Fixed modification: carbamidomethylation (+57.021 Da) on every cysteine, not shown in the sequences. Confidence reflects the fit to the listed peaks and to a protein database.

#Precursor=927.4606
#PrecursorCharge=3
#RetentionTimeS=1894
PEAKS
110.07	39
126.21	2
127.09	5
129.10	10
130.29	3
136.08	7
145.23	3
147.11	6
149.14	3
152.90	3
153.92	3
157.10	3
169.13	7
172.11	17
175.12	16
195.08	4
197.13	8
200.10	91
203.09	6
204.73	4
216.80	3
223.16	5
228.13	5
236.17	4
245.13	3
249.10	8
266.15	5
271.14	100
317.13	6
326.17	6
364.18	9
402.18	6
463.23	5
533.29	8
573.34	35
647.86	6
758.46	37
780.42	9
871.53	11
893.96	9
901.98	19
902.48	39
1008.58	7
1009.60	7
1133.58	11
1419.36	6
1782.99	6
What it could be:
1. (+43.01)-GVAMNPVEHPFGGGNHQHIGKPSTIR | 40%
2. another sequence or form | 60%
Precursor neutral mass: 2779.360 Da
Ions assigned: b3 = 271.14, b2 = 200.10, imm H = 110.07, y17++ isotope = 902.48, y7 = 758.46, y5 = 573.34, y17++ = 901.98, a2 = 172.11, y1 = 175.12, y8 = 871.53, int PV = 197.13, int PV-CO = 169.13, int PVE = 326.17, int AMN = 317.13, int AM = 203.09, b4 = 402.18, int PVEH = 463.23, int PF = 245.13

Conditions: The sample analysed here came from Homo sapiens. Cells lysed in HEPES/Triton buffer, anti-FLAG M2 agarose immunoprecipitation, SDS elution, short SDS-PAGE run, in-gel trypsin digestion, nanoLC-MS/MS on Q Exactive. Sample conditions: strain: HEK293T; material: cells; treatment: RAD52-FLAG bait; extract: anti-FLAG immunoprecipitation. Enzyme used for proteolysis: trypsin. Recorded with HCD fragmentation (instrument: Q Exactive).